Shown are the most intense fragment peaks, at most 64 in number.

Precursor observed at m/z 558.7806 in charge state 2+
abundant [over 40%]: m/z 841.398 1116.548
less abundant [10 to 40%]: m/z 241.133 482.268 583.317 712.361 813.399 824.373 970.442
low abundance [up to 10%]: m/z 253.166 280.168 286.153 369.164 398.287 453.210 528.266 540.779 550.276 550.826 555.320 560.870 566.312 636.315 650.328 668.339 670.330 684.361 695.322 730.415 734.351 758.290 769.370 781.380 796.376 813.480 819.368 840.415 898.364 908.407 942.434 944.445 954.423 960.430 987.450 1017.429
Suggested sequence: REPVTEEEK
Conf.: 0.99
PTMs: none | Formula: C46H77N13O19 | Error: +0.7 ppm | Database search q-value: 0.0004 | Source protein: Macrodomain Ori protein (maoP, P0ADN4) | Order taken from the database: R1-E2
Fragment ions: 286.153 b2, 482.268 b4, 555.320 a5, 583.317 b5, 684.361 a6, 712.361 b6, 734.351 y6, 813.399 y7-H2O, 824.373 b7-NH3, 841.398 b7, 942.434 y8-H2O, 970.442 b8, 1116.548 prec

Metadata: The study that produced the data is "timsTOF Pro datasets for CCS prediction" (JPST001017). The material is from Escherichia coli. Tryptic digest of Escherichia coli proteins was fractionated by strong cation exchange (SCX) StageTips and measured on a trapped ion mobility instrument. The data serve to test a model that predicts peptide collision cross section (CCS) values. Tryptic digest of E. coli proteins, SCX StageTip fractionation, LC-MS/MS on timsTOF Pro with trapped ion mobility. Sample details: run type: fraction series; extract: tryptic digest, SCX StageTip fractionation; fraction: SCX fraction 1. Protein digestion was performed with trypsin. Mass spectrometer: timsTOF Pro.